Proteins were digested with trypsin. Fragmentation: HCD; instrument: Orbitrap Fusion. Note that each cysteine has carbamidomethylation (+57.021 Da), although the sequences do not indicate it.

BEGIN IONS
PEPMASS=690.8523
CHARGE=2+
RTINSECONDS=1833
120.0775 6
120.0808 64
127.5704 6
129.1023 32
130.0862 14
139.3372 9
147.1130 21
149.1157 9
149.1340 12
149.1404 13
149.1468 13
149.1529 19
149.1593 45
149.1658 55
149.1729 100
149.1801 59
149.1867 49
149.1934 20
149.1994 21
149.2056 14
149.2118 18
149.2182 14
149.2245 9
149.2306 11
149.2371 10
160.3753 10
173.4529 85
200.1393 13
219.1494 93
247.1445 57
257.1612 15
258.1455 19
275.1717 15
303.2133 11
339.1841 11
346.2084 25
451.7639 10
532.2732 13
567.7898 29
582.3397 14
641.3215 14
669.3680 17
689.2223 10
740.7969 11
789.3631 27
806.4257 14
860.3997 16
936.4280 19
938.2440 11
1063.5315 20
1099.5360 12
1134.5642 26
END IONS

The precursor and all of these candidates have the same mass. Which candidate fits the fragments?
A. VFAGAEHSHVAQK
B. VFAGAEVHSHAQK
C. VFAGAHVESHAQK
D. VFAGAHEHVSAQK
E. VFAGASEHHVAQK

A. b and y ions with a match: 13 for A, 10 for B, 9 for C, 10 for D and 11 for E.

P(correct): 99%
Interpreted peaks: 120.0808 F immonium; 129.1023 y1-H2O; 130.0862 y1-NH3; 147.1130 y1; 219.1494 a2; 247.1445 b2; 257.1612 y2-H2O; 258.1455 y2-NH3; 275.1717 y2; 346.2084 y3; 532.2732 y10^2; 567.7898 y11^2; 582.3397 y5; 641.3215 y12^2; 669.3680 y6; 806.4257 y7; 936.4280 b9; 1063.5315 y10; 1134.5642 y11